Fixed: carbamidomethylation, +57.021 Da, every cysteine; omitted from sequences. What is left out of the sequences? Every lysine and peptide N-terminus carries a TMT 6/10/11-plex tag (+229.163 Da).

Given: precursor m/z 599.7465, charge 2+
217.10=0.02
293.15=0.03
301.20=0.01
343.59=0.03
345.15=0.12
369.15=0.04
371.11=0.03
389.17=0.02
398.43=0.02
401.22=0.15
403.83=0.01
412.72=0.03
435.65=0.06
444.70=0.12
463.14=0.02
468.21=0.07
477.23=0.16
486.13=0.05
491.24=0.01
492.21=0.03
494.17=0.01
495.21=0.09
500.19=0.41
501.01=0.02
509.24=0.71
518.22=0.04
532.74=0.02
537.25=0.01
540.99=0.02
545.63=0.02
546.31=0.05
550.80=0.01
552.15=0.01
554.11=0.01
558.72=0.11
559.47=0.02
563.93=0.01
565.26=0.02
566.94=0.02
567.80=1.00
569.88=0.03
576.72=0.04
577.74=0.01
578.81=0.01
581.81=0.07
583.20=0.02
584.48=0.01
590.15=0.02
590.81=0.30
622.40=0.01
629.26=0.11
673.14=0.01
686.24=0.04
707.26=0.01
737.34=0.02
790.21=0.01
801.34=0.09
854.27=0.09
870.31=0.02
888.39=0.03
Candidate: DM(+15.99)HGDSEY 99%
Mods: oxidation on M2
Calculated mass: 1197.4811 Da
Error: -2.2 ppm
Source protein: Calreticulin (Calr, P18418)
Protein positions: 121-128
Organism: Rattus norvegicus
Order not shown by the fragments: none
Ions assigned: 293.15 = y2-H2O, 343.59 = b4++, 345.15 = b1, 401.22 = b5++, 444.70 = b6++, 492.21 = b2, 495.21 = y4-H2O, 500.19 = b7-H2O++, 509.24 = b7++, 590.81 = precursor-H2O++, 629.26 = b3, 686.24 = b4, 801.34 = b5, 854.27 = y7, 870.31 = b6-H2O, 888.39 = b6

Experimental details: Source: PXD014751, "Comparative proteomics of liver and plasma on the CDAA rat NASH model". The sample was sourced from Rattus norvegicus. Enzyme used for proteolysis: trypsin. The measurements used Orbitrap Fusion Lumos as the mass spectrometer and CID for fragmentation. Low-resolution MS/MS; allow 0.5 m/z on fragment masses.